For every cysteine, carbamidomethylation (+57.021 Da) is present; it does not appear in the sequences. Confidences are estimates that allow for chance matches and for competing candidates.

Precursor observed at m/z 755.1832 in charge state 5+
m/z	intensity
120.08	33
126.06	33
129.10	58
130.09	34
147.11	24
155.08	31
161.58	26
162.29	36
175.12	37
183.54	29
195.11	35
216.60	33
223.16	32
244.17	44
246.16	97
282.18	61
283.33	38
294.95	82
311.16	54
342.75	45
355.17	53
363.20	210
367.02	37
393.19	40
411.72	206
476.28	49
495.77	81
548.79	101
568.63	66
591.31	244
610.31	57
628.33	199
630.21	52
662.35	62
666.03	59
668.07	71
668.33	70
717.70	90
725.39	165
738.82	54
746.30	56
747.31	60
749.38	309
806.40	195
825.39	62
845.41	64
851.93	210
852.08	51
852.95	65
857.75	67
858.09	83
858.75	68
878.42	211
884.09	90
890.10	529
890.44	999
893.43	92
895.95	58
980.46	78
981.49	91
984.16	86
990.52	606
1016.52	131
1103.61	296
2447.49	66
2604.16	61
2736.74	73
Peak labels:
mz,ion
147.11,y1 +K
591.31,y5
662.35,y6 +A
749.38,y7 +S
806.40,y8 +G
893.43,y9 +S
980.46,y10 +S
858.09,y25³⁺
890.44,y26³⁺ +P
984.16,y29³⁺ +PAL
628.33,b6
725.39,b7 +P
363.20,b7²⁺
411.72,b8²⁺ +P
990.52,b10 +PA
495.77,b10²⁺
1103.61,b11 +L
129.10,y1-H2O
130.09,y1-NH3
282.18,b3-NH3
610.31,b6-H2O
195.11,internal PP
476.28,internal PPPAL
Sequences that fit:
* GKLEEAPPPALPPPPRPVADKDTSN[+0.9840]ESSSGSATQNTK (highly likely)
Modified residues: deamidation on N25; Precursor error: +5.2 ppm; Matched intensity: 56%; Backbone bonds with an ion: 13 of 36; Taxon: Homo sapiens; Precursor neutral mass: 3770.880 Da

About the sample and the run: Organism: Homo sapiens. Dissociation method: HCD.